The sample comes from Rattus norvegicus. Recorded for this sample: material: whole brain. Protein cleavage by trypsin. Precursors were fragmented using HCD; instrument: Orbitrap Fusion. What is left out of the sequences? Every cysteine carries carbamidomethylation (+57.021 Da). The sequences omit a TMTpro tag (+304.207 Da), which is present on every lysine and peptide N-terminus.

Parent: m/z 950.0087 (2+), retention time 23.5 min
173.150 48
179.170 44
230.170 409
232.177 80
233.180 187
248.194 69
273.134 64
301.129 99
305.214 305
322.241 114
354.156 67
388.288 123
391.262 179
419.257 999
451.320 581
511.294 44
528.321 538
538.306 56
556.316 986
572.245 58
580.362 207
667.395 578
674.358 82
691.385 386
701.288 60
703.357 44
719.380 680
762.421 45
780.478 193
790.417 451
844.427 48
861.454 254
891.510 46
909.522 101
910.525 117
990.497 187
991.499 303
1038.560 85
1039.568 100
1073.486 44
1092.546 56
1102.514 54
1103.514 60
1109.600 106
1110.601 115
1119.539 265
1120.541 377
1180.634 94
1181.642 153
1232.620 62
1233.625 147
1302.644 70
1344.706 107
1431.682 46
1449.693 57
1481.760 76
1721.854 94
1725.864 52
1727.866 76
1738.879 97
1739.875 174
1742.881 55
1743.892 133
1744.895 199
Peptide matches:
- NHYAAEEISEK (99%)
Molecular formula: C71[13C]14H133N17[15N]4O27 | Calculated monoisotopic mass: 1898.0031 Da | Explained intensity: 68% | Cleavages seen: 10 of 10 | Protein match: Spectrin beta chain, non-erythrocytic 2 (Sptbn2, Q9QWN8) | Residues: 1977-1987 | Order not shown by the fragments: none
Fragment ions: int(HY-CO) 273.134, int(HY) 301.129, intact tag 305.214, a1+ 391.262, b1+ 419.257, y1+ 451.320, a2+ 528.321, b2-H2O+ 538.306, b2+ 556.316, y2+ 580.362, y3+ 667.395, a3+ 691.385, b3+ 719.380, a4+ 762.421, y4+ 780.478, b4+ 790.417, b5-NH3+ 844.427, b5+ 861.454, y5-H2O+ 891.510, y5+ 909.522, b6+ 990.497, y6+ 1038.560, y6+ isotope 1039.568, b7-NH3+ 1102.514, b7-NH3+ isotope 1103.514, y7+ 1109.600, y7+ isotope 1110.601, b7+ 1119.539, y8+ 1180.634, b8+ 1232.620, b10-NH3+ 1431.682